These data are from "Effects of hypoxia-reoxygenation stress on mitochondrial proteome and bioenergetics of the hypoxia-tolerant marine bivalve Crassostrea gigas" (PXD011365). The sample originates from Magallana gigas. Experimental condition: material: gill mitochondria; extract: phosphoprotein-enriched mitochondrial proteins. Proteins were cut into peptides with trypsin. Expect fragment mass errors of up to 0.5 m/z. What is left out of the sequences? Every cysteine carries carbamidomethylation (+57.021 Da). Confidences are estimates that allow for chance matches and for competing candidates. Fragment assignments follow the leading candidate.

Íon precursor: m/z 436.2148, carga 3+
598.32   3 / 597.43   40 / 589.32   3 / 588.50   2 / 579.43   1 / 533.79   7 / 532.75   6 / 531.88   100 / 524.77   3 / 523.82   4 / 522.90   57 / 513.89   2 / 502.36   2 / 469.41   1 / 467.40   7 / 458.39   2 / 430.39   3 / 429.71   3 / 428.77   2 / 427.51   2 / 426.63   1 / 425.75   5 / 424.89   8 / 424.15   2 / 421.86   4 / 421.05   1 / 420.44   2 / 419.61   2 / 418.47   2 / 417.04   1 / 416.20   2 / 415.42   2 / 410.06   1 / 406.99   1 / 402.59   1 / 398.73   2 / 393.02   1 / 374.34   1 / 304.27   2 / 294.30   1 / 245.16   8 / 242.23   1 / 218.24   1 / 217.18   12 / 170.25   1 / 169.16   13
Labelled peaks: 467.40 y8^2; 531.88 y9^2 +E; 597.43 y10^2 +M; 245.16 b2 +LM; 522.90 y9-H2O^2; 217.18 a2
Top hit: LMEEKDNSVNK (0.99)
Mods: none | Theoretical neutral mass: 1305.6235 Da | Matched intensity: 67% | Cleavages seen: 3 of 10 | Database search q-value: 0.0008 | Stretches of unproven order: E4-K11